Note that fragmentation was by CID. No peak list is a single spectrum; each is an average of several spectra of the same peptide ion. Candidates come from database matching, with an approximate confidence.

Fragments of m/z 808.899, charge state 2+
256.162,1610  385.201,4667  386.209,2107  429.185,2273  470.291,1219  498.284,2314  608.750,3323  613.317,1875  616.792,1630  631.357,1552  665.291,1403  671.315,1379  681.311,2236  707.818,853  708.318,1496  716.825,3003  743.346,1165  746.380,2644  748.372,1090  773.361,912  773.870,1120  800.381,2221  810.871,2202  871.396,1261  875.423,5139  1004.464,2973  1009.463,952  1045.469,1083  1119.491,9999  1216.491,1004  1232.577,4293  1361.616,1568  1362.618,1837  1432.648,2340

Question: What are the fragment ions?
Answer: 256.162 -> b3, 385.201 -> b4, 386.209 -> b4+i, 470.291 -> a5, 498.284 -> b5, 613.317 -> b6, 616.792 -> y10(2+), 631.357 -> y5, 681.311 -> y11(2+), 707.818 -> y12-18(2+), 708.318 -> y12-17(2+), 716.825 -> y12(2+), 746.380 -> y6, 773.361 -> y13(2+), 773.870 -> y13(2+)+i, 800.381 -> precursor-17(2+), 871.396 -> b8, 875.423 -> y7, 1004.464 -> y8, 1119.491 -> y9, 1232.577 -> y10, 1361.616 -> y11, 1362.618 -> y11+i, 1432.648 -> y12

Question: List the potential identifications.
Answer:
1) AIAELDEEDEELIK - 99%

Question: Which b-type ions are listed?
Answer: b3, b4, b5, b6 and b8.

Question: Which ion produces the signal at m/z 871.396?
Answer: The m/z 871.396 peak is b8, meaning the first 8 residues (AIAELDEE), charge 1+.

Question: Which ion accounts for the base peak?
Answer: m/z 1119.491 is y9: the last 9 residues (DEEDEELIK), charge 1+.